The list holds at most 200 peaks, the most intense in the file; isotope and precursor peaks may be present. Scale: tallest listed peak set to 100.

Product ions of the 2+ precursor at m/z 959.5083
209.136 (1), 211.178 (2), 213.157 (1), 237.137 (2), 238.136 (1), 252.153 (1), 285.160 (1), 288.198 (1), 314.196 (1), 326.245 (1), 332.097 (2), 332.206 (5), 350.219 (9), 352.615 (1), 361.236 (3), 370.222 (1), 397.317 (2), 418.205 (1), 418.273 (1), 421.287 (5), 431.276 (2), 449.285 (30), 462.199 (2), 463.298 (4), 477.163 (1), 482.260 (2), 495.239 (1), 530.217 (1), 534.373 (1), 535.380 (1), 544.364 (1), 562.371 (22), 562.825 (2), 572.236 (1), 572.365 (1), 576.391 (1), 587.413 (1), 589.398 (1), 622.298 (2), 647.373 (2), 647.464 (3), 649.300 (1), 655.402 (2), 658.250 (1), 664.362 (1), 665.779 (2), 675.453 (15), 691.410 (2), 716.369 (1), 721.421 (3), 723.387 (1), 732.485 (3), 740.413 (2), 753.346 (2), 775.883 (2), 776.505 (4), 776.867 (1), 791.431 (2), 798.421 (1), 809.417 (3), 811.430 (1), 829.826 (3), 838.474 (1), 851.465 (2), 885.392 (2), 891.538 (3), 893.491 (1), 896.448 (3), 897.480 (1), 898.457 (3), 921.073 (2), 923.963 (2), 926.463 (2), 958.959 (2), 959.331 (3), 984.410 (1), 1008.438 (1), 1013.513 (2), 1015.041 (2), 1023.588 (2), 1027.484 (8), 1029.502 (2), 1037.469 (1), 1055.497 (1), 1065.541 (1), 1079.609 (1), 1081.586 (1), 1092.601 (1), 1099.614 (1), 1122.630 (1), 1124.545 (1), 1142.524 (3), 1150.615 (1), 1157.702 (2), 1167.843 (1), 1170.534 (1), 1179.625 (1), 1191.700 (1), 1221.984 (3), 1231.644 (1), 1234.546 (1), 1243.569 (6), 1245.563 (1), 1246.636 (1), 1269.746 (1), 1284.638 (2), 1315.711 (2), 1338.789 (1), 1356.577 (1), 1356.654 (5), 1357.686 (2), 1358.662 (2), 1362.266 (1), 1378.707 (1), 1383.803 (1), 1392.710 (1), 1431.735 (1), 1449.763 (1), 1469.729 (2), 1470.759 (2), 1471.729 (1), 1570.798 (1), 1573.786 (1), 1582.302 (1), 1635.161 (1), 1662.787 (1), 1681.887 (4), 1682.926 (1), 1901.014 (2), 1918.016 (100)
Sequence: HVLVILTDMSSYAEALR [almost certain]
Modified residues: none
Monoisotopic mass: 1917.0030 Da
Bonds covered: 10 of 16
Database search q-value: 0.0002
What each peak is: 288.20 [y2] | 809.42 [y7] | 896.45 [y8] | 1027.48 [y9] | 1142.52 [y10] | 1243.57 [y11] | 622.30 [y11²⁺] | 1356.65 [y12] | 1469.73 [y13] | 1681.89 [y15] | 237.14 [b2] | 350.22 [b3] | 449.29 [b4] | 562.37 [b5] | 675.45 [b6] | 776.51 [b7] | 891.54 [b8] | 775.88 [y14-H2O²⁺] | 332.21 [b3-H2O] | 431.28 [b4-H2O] | 544.36 [b5-H2O] | 209.14 [a2] | 534.37 [a5] | 647.46 [a6] | 1918.02 [parent] | 326.25 [int(LVI)]

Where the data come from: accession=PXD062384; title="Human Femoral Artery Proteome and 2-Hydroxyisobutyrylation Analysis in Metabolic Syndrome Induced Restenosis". Species of origin: Homo sapiens. The proteins had been digested by trypsin. MS/MS acquired on timsTOF Pro. Note that fragments of known charge are reported as if singly charged.